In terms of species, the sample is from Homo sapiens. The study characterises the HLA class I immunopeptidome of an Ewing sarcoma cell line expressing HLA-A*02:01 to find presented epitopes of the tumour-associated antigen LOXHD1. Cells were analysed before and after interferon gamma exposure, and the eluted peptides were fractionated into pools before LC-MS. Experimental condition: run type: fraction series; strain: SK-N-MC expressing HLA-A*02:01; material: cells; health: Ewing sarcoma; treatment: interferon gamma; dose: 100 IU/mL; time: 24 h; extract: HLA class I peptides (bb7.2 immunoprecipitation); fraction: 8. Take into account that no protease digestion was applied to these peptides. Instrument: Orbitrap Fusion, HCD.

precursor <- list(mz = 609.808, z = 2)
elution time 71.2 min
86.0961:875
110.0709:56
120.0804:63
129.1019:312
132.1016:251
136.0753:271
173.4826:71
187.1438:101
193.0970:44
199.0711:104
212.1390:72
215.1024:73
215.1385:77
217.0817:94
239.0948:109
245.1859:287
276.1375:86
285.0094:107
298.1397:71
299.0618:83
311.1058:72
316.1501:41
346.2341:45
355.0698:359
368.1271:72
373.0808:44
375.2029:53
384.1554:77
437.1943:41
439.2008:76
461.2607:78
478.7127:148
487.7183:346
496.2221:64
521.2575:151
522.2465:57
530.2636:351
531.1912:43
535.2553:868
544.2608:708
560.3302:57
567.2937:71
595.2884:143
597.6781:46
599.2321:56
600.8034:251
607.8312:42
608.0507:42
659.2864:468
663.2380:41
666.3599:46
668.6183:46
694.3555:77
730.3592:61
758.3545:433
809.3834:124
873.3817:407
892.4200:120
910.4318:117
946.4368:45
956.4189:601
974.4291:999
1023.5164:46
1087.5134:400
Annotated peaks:
974.43	b8+
86.10	immonium L/I
535.26	b9-H2O++
544.26	b9++
956.42	b8-H2O+
659.29	b5+
758.35	b6+
873.38	b7+
1087.51	b9+
487.72	b8++
245.19	y2+
136.08	immonium Y
600.80	precursor-H2O++
132.10	y1+
478.71	b8-H2O++
595.29	b5-CH4SO+
809.38	b7-CH4SO+
910.43	b8-CH4SO+
199.07	int. DT-H2O
187.14	int. TL-CO
217.08	int. DT
276.14	b2+
461.26	y4+
384.16	int. YGY
215.14	int. TL
694.36	b6-CH4SO+
439.20	b3+
215.10	int. VD
311.11	int. M[Oxidation]Y
368.13	int. M[Oxidation]YG
212.14	b2-CH4SO+
298.14	int. VDT-H2O
496.22	b4+
730.36	a6+
560.33	y5+
375.20	b3-CH4SO+
1023.52	b9-CH4SO+
946.44	a8+
346.23	y3+
531.19	int. M[Oxidation]YGY
437.19	b7++
316.15	int. VDT
Suggested sequence: KM[Oxidation]YGYVDTLL
Assignment confidence: almost certain
Monoisotopic mass: 1217.6002 Da | Backbone bonds with an ion: 8 of 9 | Protein: General transcription factor 3C polypeptide 3 (GTF3C3, Q9Y5Q9) | Residues: 548-557 | Organism: Homo sapiens | Residues whose order the peaks leave open: K1-M2